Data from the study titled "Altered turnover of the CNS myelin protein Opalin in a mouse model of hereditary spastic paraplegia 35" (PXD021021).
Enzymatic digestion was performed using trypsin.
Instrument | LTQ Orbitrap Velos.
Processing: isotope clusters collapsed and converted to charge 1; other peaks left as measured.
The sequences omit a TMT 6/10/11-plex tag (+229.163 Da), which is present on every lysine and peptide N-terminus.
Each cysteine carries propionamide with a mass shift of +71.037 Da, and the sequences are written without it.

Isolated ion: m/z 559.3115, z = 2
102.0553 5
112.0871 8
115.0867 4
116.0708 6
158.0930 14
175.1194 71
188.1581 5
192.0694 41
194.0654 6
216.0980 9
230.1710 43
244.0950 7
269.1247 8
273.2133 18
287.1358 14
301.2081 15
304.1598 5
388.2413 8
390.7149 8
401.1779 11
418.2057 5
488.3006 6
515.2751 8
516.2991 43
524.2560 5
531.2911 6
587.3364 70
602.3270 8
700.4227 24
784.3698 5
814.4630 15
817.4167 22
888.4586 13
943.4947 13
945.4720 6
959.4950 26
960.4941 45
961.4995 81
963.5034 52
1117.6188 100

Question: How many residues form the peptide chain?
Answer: Residue count: 8.

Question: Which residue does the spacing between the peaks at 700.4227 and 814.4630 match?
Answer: Gap 114.0403: asparagine (N), residue mass 114.0429.

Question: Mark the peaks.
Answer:
| m/z | ion |
|---|---|
| 102.0553 | immonium E |
| 112.0871 | immonium R-NH3 |
| 158.0930 | y1-NH3 |
| 175.1194 | y1 |
| 216.0980 | internal-SQ |
| 230.1710 | whole tag |
| 244.0950 | internal-NE |
| 273.2133 | a1 |
| 287.1358 | y2-NH3 |
| 301.2081 | b1 |
| 304.1598 | y2 |
| 388.2413 | b2 |
| 401.1779 | y3-NH3 |
| 418.2057 | y3 |
| 488.3006 | a3 |
| 516.2991 | b3 |
| 531.2911 | y4 |
| 587.3364 | b4 |
| 602.3270 | y5 |
| 700.4227 | b5 |
| 814.4630 | b6 |
| 817.4167 | y7 |
| 1117.6188 | parent |

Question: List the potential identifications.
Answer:
  ASQALNER: confident, 99%